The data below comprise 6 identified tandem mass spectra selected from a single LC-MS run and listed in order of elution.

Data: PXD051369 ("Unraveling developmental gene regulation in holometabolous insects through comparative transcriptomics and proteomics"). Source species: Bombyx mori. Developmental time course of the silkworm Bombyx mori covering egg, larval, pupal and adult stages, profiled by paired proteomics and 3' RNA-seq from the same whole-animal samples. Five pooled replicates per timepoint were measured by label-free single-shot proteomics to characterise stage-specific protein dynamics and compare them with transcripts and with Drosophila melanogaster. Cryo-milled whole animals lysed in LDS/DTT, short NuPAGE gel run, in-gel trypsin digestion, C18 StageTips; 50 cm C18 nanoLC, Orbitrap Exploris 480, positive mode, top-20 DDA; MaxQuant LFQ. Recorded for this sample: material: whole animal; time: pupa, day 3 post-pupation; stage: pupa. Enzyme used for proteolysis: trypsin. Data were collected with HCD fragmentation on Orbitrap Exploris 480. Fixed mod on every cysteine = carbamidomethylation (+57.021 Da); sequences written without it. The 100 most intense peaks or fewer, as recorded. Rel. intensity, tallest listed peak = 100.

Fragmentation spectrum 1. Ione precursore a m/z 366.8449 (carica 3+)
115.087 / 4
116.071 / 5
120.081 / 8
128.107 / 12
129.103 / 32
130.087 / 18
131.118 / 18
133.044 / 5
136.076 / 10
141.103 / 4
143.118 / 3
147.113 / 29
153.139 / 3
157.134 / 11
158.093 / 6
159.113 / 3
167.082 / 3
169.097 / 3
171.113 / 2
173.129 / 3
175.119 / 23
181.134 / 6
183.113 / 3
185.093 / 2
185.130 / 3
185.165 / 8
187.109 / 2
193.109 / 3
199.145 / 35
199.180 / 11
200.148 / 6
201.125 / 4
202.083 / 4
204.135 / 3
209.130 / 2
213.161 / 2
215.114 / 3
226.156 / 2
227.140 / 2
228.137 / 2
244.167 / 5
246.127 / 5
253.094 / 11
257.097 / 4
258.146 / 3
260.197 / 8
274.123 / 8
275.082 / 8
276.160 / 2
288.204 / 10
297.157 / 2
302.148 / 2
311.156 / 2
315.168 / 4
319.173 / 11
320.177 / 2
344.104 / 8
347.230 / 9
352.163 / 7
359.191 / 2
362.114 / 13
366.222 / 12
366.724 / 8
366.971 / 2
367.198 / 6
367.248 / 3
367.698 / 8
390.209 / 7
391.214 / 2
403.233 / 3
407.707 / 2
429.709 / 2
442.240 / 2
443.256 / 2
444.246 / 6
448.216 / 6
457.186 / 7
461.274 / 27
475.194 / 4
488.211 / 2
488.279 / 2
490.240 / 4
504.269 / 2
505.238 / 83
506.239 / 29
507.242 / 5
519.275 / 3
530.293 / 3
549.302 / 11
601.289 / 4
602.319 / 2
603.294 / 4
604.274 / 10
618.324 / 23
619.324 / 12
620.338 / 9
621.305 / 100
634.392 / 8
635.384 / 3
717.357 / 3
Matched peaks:
y(5) 618.32
y(1) 175.12
y(5) 13C 619.32
b(2) 253.09
y(2) 288.20
b(3) 352.16
y(1)-NH3 158.09
y(5)-NH3 601.29
y(3) 403.23
Likeliest peptide: DHVETNDLR 0.90
Monoisotopic mass: 1097.5102 Da
Error: +2.5 ppm
Matched intensity: 11%
From protein: GB1/RHD3-type G domain-containing protein (101742225, A0A8R1WMJ9)

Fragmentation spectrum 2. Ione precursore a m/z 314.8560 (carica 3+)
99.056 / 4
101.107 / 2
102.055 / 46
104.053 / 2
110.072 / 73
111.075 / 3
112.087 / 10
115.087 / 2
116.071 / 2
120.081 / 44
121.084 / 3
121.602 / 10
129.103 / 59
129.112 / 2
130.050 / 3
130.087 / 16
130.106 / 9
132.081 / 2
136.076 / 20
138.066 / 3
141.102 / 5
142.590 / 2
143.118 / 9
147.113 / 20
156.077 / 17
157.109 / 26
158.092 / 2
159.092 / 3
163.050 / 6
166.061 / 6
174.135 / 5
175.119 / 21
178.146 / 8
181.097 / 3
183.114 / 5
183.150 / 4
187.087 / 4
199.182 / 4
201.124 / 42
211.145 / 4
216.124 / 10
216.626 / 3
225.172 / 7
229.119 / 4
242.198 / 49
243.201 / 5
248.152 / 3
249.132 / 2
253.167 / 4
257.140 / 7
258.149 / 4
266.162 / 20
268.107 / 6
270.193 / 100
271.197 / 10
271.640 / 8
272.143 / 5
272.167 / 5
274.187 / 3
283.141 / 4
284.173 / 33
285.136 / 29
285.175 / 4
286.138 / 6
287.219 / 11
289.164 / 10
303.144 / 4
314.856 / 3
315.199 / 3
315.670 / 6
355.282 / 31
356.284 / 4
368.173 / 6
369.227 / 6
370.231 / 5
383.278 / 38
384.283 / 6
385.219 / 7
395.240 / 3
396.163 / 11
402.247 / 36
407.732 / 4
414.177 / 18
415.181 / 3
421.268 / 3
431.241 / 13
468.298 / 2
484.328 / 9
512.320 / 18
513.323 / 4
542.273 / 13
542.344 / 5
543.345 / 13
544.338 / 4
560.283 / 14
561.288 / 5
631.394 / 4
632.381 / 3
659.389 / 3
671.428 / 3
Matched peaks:
b(2) 270.19
imm(H) 110.07
y(1)-H2O 129.10
a(2) 242.20
imm(E) 102.06
imm(F) 120.08
b(3) 383.28
y(2) 284.17
a(3) 355.28
internal FH 285.14
y(2)-H2O 266.16
y(1) 147.11
b(4) 512.32
internal EFH 414.18
y(1)-NH3 130.09
y(4) 560.28
y(4)-H2O 542.27
y(3) 431.24
b(2) 13C 271.20
imm(R-NH3) 112.09
y(3)^2+ 216.12
a(4) 484.33
y(4)-H2O^2+ 271.64
internal FH-CO 257.14
y(6)-NH3^2+ 385.22
b(3) 13C 384.28
internal FH 13C 286.14
y(4)-H2O^2+ 13C 272.14
a(2) 13C 243.20
y(4) 13C 561.29
b(4) 13C 513.32
a(3) 13C 356.28
a(5) 631.39
b(2)-NH3 253.17
y(2) 13C 285.18
b(5) 659.39
internal EFH 13C 415.18
imm(H) 13C 111.08
parent^3+ 314.86
imm(F) 13C 121.08
b(4)-NH3^2+ 248.15
y(3)^2+ 13C 216.63
imm(K) 101.11
y(2)^2+ 142.59
a(1) 129.11
Likeliest peptide: RLIEFHK 0.99
Monoisotopic mass: 941.5447 Da
Error: +1.6 ppm
Matched intensity: 66%
From protein: Glucosamine-6-phosphate isomerase (101746460, A0A8R2AKN6)

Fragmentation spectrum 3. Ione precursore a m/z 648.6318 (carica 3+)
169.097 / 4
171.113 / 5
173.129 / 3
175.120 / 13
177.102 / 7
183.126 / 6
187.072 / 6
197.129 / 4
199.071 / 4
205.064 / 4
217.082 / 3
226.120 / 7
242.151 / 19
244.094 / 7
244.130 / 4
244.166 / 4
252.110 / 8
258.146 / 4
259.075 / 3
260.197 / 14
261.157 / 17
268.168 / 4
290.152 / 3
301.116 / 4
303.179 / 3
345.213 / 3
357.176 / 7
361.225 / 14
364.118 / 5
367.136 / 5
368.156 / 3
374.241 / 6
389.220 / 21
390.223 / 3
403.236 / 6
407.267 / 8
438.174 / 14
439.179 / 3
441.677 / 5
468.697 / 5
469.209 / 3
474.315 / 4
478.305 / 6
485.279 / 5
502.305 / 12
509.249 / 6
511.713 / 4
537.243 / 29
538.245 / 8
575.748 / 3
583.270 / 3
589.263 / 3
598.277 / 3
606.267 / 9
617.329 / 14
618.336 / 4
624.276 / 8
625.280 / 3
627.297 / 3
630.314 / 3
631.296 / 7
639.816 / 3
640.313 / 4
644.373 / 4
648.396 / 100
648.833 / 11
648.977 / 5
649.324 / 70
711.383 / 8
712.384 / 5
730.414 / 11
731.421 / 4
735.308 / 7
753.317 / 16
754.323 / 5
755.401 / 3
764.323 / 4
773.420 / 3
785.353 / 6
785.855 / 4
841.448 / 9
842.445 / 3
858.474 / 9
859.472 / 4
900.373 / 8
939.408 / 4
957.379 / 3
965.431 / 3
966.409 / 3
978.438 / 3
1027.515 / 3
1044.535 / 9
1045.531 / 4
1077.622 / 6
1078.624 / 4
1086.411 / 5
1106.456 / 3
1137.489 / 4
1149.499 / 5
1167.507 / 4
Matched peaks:
b(5) 537.24
y(2) 261.16
b(7) 753.32
b(4) 438.17
y(5) 617.33
y(4) 502.31
y(6) 730.41
y(7)-NH3 841.45
y(7) 858.47
y(9) 1044.54
b(6)-H2O 606.27
b(5) 13C 538.25
b(2) 252.11
b(6) 624.28
internal QLD 357.18
b(7)-H2O 735.31
a(5) 509.25
y(3) 374.24
b(7) 13C 754.32
y(4)-NH3 485.28
b(3) 367.14
internal SEM(ox) 364.12
b(10) 1086.41
b(8)-H2O^2+ 441.68
y(9) 13C 1045.53
y(2)-NH3 244.13
y(7) 13C 859.47
y(5) 13C 618.34
internal NDA 301.12
y(6) 13C 731.42
internal AVS 258.15
b(9) 957.38
y(7)-NH3 13C 842.45
parent-CH4SO^3+ 627.30
b(7)-H2O^2+ 368.16
b(4) 13C 439.18
y(9)-NH3 1027.52
b(6) 13C 625.28
Likeliest peptide: HNDAVSEM(ox)GEQLDQLNK 0.99
Monoisotopic mass: 1942.8691 Da
Error: +2.3 ppm
Matched intensity: 36%

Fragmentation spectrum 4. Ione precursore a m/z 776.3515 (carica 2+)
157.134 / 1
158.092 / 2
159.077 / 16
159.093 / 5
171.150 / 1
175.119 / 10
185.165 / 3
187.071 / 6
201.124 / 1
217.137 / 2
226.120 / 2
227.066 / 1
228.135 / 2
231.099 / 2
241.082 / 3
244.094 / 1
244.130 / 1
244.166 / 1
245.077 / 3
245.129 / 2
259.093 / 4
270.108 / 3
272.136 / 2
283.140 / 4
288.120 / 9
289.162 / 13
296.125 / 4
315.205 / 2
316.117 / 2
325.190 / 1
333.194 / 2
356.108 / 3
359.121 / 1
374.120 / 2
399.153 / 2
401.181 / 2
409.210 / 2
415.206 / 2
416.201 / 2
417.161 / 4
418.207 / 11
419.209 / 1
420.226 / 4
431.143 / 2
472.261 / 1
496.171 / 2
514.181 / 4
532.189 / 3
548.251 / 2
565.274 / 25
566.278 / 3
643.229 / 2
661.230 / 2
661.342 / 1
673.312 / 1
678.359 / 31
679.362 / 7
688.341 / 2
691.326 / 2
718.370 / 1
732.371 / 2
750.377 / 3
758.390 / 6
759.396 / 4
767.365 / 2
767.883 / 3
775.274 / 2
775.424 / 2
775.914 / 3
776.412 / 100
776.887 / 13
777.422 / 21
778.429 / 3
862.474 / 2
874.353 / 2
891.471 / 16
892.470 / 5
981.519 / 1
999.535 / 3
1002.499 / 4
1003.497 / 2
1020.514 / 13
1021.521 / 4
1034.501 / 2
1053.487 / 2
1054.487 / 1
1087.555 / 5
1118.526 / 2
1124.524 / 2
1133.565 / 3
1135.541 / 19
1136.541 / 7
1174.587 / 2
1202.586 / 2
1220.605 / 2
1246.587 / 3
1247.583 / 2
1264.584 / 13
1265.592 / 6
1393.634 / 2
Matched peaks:
y(5) 678.36
y(4) 565.27
y(9) 1135.54
y(7) 891.47
b(2) 159.08
y(10) 1264.58
y(2) 289.16
y(8) 1020.51
y(3) 418.21
y(1) 175.12
b(3) 288.12
y(5) 13C 679.36
y(9) 13C 1136.54
internal GE 187.07
y(10) 13C 1265.59
y(7) 13C 892.47
b(4) 417.16
b(5)-H2O 514.18
y(8) 13C 1021.52
y(8)-H2O 1002.50
internal EE 259.09
y(4) 13C 566.28
b(5) 532.19
internal ED 245.08
internal EE-H2O 241.08
internal EED-H2O 356.11
b(3)-H2O 270.11
y(1)-NH3 158.09
y(2)-NH3 272.14
internal GEE 316.12
b(8) 874.35
y(8)-H2O 13C 1003.50
y(4)-NH3 548.25
internal GEED 431.14
y(3)-NH3 401.18
internal EED 374.12
b(6)-H2O 643.23
internal EE-CO 231.10
b(4)-H2O 399.15
y(11) 1393.63
b(6) 661.23
y(3) 13C 419.21
internal DEN 359.12
internal EN 244.09
internal ED-H2O 227.07
Likeliest peptide: TGEEDENVLFENR 0.99
Monoisotopic mass: 1550.6849 Da
Error: +2.3 ppm
Matched intensity: 52%
From protein: E3 SUMO-protein ligase RanBP2 (A0A8R2M252)

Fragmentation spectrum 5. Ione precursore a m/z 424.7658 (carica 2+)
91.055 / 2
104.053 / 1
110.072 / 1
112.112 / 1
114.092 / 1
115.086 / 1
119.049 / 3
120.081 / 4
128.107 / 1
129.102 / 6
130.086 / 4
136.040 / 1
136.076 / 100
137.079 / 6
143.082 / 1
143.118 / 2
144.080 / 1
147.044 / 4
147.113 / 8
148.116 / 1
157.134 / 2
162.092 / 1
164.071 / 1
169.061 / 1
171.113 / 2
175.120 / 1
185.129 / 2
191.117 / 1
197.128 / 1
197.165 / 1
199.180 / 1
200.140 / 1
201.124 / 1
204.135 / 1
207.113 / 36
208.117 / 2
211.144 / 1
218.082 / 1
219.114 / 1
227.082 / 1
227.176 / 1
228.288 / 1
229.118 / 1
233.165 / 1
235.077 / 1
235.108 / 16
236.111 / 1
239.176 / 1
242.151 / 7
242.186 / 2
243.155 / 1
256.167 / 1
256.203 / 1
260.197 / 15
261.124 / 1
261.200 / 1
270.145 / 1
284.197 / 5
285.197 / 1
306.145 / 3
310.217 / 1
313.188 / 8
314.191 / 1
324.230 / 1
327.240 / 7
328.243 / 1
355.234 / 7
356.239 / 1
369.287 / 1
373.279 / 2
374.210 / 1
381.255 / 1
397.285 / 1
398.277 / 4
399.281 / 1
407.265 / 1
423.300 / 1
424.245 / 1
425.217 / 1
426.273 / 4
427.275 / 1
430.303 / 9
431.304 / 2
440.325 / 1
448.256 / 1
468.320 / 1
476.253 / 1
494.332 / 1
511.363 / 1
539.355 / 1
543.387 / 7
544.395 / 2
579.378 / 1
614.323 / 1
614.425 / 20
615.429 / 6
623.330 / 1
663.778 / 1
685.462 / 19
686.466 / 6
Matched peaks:
imm(Y) 136.08
a(2) 207.11
y(6) 614.43
y(7) 685.46
b(2) 235.11
y(2) 260.20
y(4) 430.30
y(1) 147.11
internal AALG 313.19
internal ALG 242.15
internal ALGI 355.23
y(5) 543.39
y(7) 13C 686.47
y(6) 13C 615.43
y(1)-H2O 129.10
imm(Y) 13C 137.08
internal LGI 284.20
y(1)-NH3 130.09
b(3) 306.15
a(2) 13C 208.12
internal LG-CO 143.12
y(2)-H2O 242.19
internal AL 185.13
internal LG 171.11
internal AL-CO 157.13
y(3) 373.28
y(4) 13C 431.30
y(5) 13C 544.40
y(2) 13C 261.20
b(2) 13C 236.11
internal ALGI 13C 356.24
internal LGI 13C 285.20
internal AAL 256.17
internal AALG 13C 314.19
b(5) 476.25
internal IL-CO 199.18
internal AA-CO 115.09
internal AA 143.08
a(5) 448.26
y(1) 13C 148.12
internal IL 227.18
internal ALG 13C 243.16
Likeliest peptide: YAALGILK 0.99
Monoisotopic mass: 847.5167 Da
Error: +0.4 ppm
Matched intensity: 84%

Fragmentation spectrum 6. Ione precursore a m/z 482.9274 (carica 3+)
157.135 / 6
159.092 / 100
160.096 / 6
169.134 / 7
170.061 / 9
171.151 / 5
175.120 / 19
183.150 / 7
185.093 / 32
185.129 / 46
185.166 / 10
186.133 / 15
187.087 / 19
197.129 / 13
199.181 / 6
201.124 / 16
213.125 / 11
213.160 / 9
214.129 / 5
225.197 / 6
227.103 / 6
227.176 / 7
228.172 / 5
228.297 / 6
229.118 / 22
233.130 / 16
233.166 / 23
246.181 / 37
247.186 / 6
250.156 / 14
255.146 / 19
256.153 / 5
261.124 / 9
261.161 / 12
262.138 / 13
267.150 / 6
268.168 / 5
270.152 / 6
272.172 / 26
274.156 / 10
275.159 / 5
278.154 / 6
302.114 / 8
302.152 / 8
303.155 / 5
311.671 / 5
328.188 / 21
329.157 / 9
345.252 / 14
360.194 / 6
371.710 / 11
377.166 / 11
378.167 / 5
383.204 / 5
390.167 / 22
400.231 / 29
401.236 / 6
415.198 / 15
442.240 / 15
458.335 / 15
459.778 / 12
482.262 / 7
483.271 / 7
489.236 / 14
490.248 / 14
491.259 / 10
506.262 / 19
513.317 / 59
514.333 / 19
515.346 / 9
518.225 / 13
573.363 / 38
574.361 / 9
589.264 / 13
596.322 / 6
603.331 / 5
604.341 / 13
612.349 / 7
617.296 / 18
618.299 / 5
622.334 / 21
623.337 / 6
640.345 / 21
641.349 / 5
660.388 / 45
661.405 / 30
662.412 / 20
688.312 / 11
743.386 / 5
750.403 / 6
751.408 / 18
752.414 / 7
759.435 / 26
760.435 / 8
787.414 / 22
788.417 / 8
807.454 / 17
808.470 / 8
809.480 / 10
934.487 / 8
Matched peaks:
imm(W) 159.09
y(5) 573.36
y(2) 246.18
y(6) 759.44
internal PYE 390.17
internal DLV 328.19
b(5) 617.30
y(4) 458.34
internal WDL 415.20
y(3) 345.25
b(4) 489.24
internal PYEQ 518.23
internal PYEQA 589.26
b(2) 197.13
y(6)-NH3^2+ 371.71
y(6) 13C 760.44
a(2) 169.13
imm(W) 13C 160.10
b(3) 360.19
y(2) 13C 247.19
b(5) 13C 618.30
y(2)-H2O 228.17
Likeliest peptide: VPYEQAWDLVVK 0.99
Monoisotopic mass: 1445.7555 Da
Error: +3.4 ppm
Matched intensity: 29%
From protein: Alpha-1,4 glucan phosphorylase (100144545, B2CMB5)